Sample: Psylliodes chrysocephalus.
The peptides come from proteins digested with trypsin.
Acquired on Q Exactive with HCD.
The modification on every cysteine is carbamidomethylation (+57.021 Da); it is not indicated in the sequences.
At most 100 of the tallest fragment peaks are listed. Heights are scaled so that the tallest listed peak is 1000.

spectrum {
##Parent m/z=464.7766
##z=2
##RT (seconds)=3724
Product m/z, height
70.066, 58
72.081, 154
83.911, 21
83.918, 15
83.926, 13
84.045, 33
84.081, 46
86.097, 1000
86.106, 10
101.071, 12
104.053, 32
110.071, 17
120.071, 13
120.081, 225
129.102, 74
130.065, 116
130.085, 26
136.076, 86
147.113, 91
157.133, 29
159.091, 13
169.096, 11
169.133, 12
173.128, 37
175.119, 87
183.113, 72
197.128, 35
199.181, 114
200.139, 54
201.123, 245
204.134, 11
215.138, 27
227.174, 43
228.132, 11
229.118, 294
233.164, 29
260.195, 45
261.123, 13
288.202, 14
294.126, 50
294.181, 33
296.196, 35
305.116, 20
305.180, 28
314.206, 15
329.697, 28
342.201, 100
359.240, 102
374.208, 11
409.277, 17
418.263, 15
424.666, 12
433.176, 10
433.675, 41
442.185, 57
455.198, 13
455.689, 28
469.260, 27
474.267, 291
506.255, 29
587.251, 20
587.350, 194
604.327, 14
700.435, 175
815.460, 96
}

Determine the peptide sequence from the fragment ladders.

With m/z 464.7766 and charge 2+, the precursor has a neutral mass of 927.539 Da.

y ladder as read from the C-terminus, with water plus a proton (19.018) as the base:
y1 175.119: +156.101 = R
y2 288.202: +113.083 = L/I
y3 359.240: +71.038 = A
y4 474.267: +115.027 = D
y5 587.350: +113.083 = L/I
y6 700.435: +113.085 = L/I
y7 815.460: +115.025 = D
Mass difference, last y ion to MH+: 113.09 = L/I

b ladder as read from the N-terminus, with a proton (1.007) as the base:
b2 229.118: +228.111 = a gap consistent with D + L/I, or E + V, or M + P
b3 342.201: +113.083 = L/I

Spectrum assigned to LDLLDAIR (calc. 927.539 Da). Caveat: nothing in these steps tells L from I.

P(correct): 0.99
Annotation: {"86.10": "imm. L/I", "229.12": "b2", "474.27": "y4", "201.12": "a2", "587.35": "y5", "700.44": "y6", "199.18": "LL-CO internal", "359.24": "y3", "342.20": "b3", "815.46": "y7", "175.12": "y1", "227.17": "LL internal", "294.18": "y5++", "314.21": "a3", "288.20": "y2"}